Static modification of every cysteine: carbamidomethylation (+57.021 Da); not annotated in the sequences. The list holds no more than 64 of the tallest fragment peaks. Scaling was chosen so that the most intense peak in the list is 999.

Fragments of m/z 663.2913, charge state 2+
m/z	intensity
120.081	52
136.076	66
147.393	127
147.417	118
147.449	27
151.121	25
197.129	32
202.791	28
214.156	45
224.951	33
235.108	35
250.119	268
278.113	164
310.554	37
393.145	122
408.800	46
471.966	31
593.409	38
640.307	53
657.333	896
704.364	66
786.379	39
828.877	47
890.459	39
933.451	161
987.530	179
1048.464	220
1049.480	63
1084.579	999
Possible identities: {"NYDFEPPSSNR": "90%"}
Modifications: none | Elemental formula: C57H80N16O21 | Cleavages seen: 4 of 10 | From protein: Uncharacterized protein LOC113505135 (LOC113505135, A0A7E5WSA1) | Protein positions: 55-65 | Protein's organism: Trichoplusia ni | Residues the ladder does not order: N1-Y2, P6-R11
Identified fragments:
y6	657.33
y7	786.38
y8	933.45
y9	1048.46
b2	278.11
b3	393.15
y6-NH3	640.31
a2	250.12
imm(F)	120.08
imm(Y)	136.08

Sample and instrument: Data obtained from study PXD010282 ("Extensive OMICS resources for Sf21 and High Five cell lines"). Species listed for the study: Spodoptera frugiperda and Trichoplusia ni. Conditions of this sample: strain: High Five; material: cells; extract: tryptic peptides, high pH reversed-phase prefractionated; method: MaxQuant Andromeda peak list, HCD FTMS. Enzyme: trypsin. Note that fragments of known charge are reported as if singly charged.